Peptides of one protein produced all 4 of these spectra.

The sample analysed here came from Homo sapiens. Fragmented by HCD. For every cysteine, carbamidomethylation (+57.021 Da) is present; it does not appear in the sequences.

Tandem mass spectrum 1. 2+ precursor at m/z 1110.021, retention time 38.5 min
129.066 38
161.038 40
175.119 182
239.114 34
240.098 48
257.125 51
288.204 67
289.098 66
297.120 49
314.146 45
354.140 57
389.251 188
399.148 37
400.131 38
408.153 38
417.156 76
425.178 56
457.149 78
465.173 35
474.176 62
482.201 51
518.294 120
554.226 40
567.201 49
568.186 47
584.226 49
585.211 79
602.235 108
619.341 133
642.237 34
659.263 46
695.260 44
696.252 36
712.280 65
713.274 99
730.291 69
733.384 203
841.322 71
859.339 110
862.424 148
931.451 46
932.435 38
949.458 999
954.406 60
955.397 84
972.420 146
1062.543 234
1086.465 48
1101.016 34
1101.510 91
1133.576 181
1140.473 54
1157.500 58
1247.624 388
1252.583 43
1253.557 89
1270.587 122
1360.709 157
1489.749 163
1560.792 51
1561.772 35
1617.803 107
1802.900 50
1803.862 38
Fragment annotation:
175.119 y1 +R
288.204 y2 +L
389.251 y3 +T
518.294 y4 +E
619.341 y5 +T
733.384 y6 +N
862.424 y7 +E
949.458 y8 +S
1062.543 y9 +I
1133.576 y10 +A
1247.624 y11 +N
1360.709 y12 +I
1489.749 y13 +E
1560.792 y14 +A
1617.803 y15 +G
1802.900 y17 +GQ
289.098 b2 +CQ
417.156 b3 +Q
474.176 b4 +G
602.235 b5 +Q
659.263 b6 +G
730.291 b7 +A
859.339 b8 +E
972.420 b9 +I
1086.465 b10 +N
1157.500 b11 +A
1270.587 b12 +I
931.451 y8-H2O
932.435 y8-NH3
399.148 b3-H2O
400.131 b3-NH3
457.149 b4-NH3
584.226 b5-H2O
585.211 b5-NH3
642.237 b6-NH3
712.280 b7-H2O
713.274 b7-NH3
841.322 b8-H2O
954.406 b9-H2O
955.397 b9-NH3
1140.473 b11-NH3
1252.583 b12-H2O
1253.557 b12-NH3
1101.016 precursor-H2O²⁺
1101.510 precursor-NH3²⁺
129.066 int GA
257.125 int QQ
314.146 int QQG
Match: CQQGQGAEINAISENTETLR 0.98

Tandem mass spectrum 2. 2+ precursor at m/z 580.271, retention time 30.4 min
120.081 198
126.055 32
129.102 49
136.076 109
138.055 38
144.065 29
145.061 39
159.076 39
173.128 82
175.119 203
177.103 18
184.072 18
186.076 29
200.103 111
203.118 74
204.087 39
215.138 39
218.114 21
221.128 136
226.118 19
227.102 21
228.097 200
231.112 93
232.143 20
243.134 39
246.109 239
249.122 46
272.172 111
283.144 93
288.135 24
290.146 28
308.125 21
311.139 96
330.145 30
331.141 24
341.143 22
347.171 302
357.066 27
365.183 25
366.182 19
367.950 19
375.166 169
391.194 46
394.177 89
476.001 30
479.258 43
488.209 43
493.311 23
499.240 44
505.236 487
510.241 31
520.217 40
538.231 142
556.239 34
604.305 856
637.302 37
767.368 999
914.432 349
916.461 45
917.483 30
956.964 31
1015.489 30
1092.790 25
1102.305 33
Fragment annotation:
175.119 y1 +R
290.146 y2 +D
391.194 y3 +T
505.236 y4 +N
604.305 y5 +V
767.368 y6 +Y
914.432 y7 +F
1015.489 y8 +T
145.061 b2 +SG
246.109 b3 +T
556.239 b5 +FY
488.209 y4-NH3
499.240 y8-H2O²⁺
228.097 b3-H2O
375.166 b4-H2O
538.231 b5-H2O
637.302 b6-H2O
218.114 a3
159.076 int GT
221.128 int TF-CO
231.112 int TF-H2O
249.122 int TF
283.144 int FY-CO
311.139 int FY
120.081 imm(F)
136.076 imm(Y)
Match: SGTFYVNTDR 0.99

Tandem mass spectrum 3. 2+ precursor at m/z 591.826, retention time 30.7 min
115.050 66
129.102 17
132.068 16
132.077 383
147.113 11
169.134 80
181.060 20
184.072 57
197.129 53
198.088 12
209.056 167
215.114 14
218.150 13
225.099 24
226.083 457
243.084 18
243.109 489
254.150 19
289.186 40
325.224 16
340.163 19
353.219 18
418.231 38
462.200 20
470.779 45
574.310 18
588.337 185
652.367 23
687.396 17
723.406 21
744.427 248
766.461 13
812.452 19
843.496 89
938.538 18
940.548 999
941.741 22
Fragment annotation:
147.113 y1 +K
218.150 y2 +A
289.186 y3 +A
418.231 y4 +E
588.337 y6 +GL
744.427 y8 +GV
843.496 y9 +V
940.548 y10 +P
470.779 y10²⁺
243.109 b2 +NQ
340.163 b3 +P
129.102 y1-H2O
225.099 b2-H2O
226.083 b2-NH3
215.114 a2
169.134 int PV-CO
197.129 int PV
254.150 int PVG
353.219 int PVGV
Match: NQPVGVGLEAAK 0.99

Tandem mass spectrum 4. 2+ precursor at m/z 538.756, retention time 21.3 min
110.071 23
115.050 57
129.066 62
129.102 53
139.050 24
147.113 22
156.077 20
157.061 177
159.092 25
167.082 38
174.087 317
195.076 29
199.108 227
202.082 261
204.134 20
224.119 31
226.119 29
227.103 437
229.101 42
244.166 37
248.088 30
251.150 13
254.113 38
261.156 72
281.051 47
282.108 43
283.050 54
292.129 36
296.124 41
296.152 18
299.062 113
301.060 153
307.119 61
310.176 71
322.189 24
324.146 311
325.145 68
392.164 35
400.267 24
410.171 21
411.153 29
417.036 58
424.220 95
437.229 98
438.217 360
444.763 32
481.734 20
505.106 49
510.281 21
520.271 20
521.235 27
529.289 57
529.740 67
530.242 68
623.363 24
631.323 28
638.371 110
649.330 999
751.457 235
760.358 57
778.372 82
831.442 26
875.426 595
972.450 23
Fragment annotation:
147.113 y1 +K
204.134 y2 +G
261.156 y3 +G
424.220 y4 +Y
649.330 y6 +PQ
778.372 y7 +E
875.426 y8 +P
438.217 y8²⁺
481.734 y9²⁺ +S
202.082 b2 +NS
129.102 y1-H2O
760.358 y7-H2O
282.108 b3-NH3
410.171 b4-H2O
411.153 b4-NH3
174.087 a2
530.242 precursor-NH3²⁺
115.050 int GG
199.108 int PE-CO
226.119 int PQ
227.103 int PE
292.129 int QY
Match: NSPEPQYGGK 0.99
Probable co-eluting peptide: WHLTHRPK [z=2] - y2 244.166, b2 324.146, y3 400.267, b3 437.229, y5 638.371, y6 751.457, b6 831.442

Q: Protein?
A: Thrombospondin-2 (THBS2, P35442).

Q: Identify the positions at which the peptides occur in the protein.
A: CQQGQGAEINAISENTETLR (226-245), NSPEPQYGGK (522-531), NQPVGVGLEAAK (629-640), SGTFYVNTDR (1011-1020).

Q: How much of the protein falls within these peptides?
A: 52 of the 1172 residues, or 4%.